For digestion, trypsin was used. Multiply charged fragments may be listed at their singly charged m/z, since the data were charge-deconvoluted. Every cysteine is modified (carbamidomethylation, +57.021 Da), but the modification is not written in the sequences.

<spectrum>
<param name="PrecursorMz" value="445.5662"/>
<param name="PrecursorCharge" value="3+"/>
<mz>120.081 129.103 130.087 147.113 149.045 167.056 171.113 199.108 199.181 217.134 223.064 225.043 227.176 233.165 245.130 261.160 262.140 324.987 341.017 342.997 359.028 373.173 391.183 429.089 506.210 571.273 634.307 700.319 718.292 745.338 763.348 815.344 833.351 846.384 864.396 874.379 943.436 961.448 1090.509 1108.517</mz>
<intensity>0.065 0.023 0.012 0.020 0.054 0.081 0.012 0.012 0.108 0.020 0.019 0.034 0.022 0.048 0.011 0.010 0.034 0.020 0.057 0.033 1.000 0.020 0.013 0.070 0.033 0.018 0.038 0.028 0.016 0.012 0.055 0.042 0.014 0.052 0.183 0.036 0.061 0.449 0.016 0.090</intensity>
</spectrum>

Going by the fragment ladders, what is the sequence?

Neutral mass 1333.677 Da (precursor m/z 445.5662, 3+).

y ladder as read from the C-terminus, with water plus a proton (19.018) as the base:
y1 147.113: +128.095 = K
y2 262.140: +115.027 = D
y3 391.183: +129.043 = E
y4 506.210: +115.027 = D
y5 634.307: +128.097 = K
y6 763.348: +129.041 = E
y7 864.396: +101.048 = T
y8 961.448: +97.052 = P
y9 1108.517: +147.069 = F
Last y ion to whole peptide (MH+): 226.17 = tentatively L/I + L/I

Together the steps give <gap 226.17>FPTEKDEDK, with each open stretch written as its mass.

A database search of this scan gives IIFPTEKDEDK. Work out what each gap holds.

II accounts for the 226.17 gap (calc. 226.168).
Its calculated mass is 1333.677 Da, and the precursor gives 1333.677.

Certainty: 99%
Explained peaks:
mz,ion
120.081,Imm-F
129.103,y1-18
130.087,y1-17
147.113,y1
171.113,int(PT-28)
199.108,int(PT)
199.181,a2
217.134,int(FP-28)
227.176,b2
233.165,int(IF-28)
245.130,int(FP)
261.160,int(IF)
262.140,y2
373.173,y3-18
391.183,y3
506.210,y4
571.273,int(PTEKD)
634.307,y5
700.319,int(PTEKDE)
745.338,y6-18
763.348,y6
846.384,y7-18
864.396,y7
943.436,y8-18
961.448,y8
1090.509,y9-18
1108.517,y9